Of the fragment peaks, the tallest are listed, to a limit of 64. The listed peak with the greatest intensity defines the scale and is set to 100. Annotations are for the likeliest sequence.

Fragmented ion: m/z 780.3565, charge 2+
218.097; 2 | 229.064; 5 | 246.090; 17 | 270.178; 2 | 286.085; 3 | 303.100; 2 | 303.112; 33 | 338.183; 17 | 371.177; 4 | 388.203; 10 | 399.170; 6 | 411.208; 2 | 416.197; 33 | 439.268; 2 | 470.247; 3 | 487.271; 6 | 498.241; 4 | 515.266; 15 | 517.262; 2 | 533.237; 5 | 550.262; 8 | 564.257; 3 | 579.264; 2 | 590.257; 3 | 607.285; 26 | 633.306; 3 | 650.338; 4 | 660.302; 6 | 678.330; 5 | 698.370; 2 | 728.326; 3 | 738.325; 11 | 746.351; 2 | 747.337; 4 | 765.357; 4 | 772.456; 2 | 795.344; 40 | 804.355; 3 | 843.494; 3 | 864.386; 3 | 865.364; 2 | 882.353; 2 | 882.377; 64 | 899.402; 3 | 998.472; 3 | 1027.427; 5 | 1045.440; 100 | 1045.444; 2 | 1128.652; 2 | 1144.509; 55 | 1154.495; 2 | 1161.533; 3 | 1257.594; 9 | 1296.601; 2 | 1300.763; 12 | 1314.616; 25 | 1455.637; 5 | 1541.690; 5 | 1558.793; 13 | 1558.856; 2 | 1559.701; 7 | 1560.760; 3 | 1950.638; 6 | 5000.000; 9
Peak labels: {"338.183": "y2 +YR", "550.262": "y4 +PD", "607.285": "y5 +G", "738.325": "y6 +M", "795.344": "y7 +G", "882.377": "y8 +S", "1045.440": "y9 +Y", "1144.509": "y10 +V", "1257.594": "y11 +L", "1314.616": "y12 +G", "246.090": "b2 +NM", "303.112": "b3 +G", "416.197": "b4 +L", "515.266": "b5 +V", "678.330": "b6 +Y", "765.357": "b7 +S", "533.237": "y4-NH3", "590.257": "y5-NH3", "1027.427": "y9-H2O", "1296.601": "y12-H2O", "229.064": "b2-NH3", "286.085": "b3-NH3", "399.170": "b4-NH3", "498.241": "b5-NH3", "218.097": "a2", "388.203": "a4", "487.271": "a5", "650.338": "a6", "1559.701": "parent"}
What it could be:
1. NMGLVYSGMGPDYR (very high, 99%)
Modified residues: none; Formula: C67H102N18O21S2; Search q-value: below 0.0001; Measured neutral mass: 1558.698 Da

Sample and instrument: The sample was obtained from Adineta vaga. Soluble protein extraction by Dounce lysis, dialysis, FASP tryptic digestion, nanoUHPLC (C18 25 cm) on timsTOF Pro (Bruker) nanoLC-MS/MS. Enzymatic digestion was performed using trypsin. Analysis was carried out on timsTOF Pro.